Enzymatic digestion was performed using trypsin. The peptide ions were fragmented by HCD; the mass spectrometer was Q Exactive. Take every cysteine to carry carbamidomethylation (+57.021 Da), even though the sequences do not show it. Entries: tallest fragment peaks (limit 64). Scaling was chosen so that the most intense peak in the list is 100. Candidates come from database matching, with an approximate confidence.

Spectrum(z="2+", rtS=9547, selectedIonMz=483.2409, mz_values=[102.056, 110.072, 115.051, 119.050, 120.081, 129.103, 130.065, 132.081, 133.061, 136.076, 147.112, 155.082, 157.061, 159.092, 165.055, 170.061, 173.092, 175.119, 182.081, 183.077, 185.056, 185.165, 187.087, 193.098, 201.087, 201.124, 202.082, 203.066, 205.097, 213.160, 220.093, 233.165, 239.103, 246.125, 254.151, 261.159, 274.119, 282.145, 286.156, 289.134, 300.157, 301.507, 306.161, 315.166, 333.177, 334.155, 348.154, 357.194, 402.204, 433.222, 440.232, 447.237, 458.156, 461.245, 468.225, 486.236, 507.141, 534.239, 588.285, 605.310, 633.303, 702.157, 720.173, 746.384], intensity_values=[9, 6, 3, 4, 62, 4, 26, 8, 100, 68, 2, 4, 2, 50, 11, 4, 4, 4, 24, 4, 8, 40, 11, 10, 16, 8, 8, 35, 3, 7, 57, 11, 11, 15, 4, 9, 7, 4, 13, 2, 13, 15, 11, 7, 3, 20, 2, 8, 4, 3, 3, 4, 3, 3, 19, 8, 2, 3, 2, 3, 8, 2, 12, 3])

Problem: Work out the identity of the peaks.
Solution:
- y1+, 133.061
- y2+, 220.093
- y3+, 333.177
- b2+, 201.087
- b3+, 300.157
- b4+, 486.236
- b5+, 633.303
- b6+, 746.384
- y1-H2O+, 115.051
- y2-H2O+, 202.082
- y2-NH3+, 203.066
- y3-H2O+, 315.166
- b2-H2O+, 183.077
- b3-H2O+, 282.145
- b4-H2O+, 468.225
- a1+, 102.056
- a2+, 173.092
- a5+, 605.310
- internal LS, 201.124
- internal FL-CO, 233.165
- internal FL, 261.159
- internal VW, 286.156
- internal WF-CO, 306.161
- internal WF, 334.155
- internal AVW, 357.194
- internal VWF, 433.222
- internal WFL, 447.237
- Imm-F, 120.081
- Imm-W, 159.092

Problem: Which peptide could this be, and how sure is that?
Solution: EAVWFLSN
Reliability: 0.99
Competing matches: none close